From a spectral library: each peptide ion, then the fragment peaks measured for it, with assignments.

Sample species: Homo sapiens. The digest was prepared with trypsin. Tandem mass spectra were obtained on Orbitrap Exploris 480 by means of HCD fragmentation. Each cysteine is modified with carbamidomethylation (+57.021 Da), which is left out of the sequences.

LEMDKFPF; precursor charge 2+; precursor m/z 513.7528
120.081: 0.19 (F immonium)
129.102: 0.19
131.280: 0.02
136.075: 0.04
157.133: 0.19
166.088: 0.04 (y(1))
185.129: 0.05
197.127: 0.04
200.141: 0.03
215.113: 0.06
215.139: 1.00 (a(2))
226.119: 0.06
227.672: 0.05
243.134: 0.58 (b(2))
244.130: 0.15 (int DK)
245.130: 0.04 (y(2)-H2O)
263.139: 0.45 (y(2))
268.681: 0.03
294.182: 0.05
350.765: 0.03
368.687: 0.04
373.187: 0.04
375.168: 0.21 (int MDK)
391.198: 0.11 (int DKF)
410.207: 0.21 (y(3))
452.247: 0.04
486.204: 0.04
494.242: 0.05
504.227: 0.27
522.238: 0.74 (int MDKF)
538.304: 0.03 (y(4))
615.253: 0.05
617.293: 0.04 (b(5))
619.289: 0.04
623.291: 0.05
633.271: 0.21
651.280: 0.25
653.334: 0.13 (y(5))
730.319: 0.03
746.354: 0.04 (b(6)-H2O)
764.361: 0.16 (b(6))
784.363: 0.23 (y(6))
785.380: 0.08
841.439: 0.09
895.412: 0.06 (y(7)-H2O)
913.416: 0.08 (y(7))
914.404: 0.03
Posterior probability: 0.99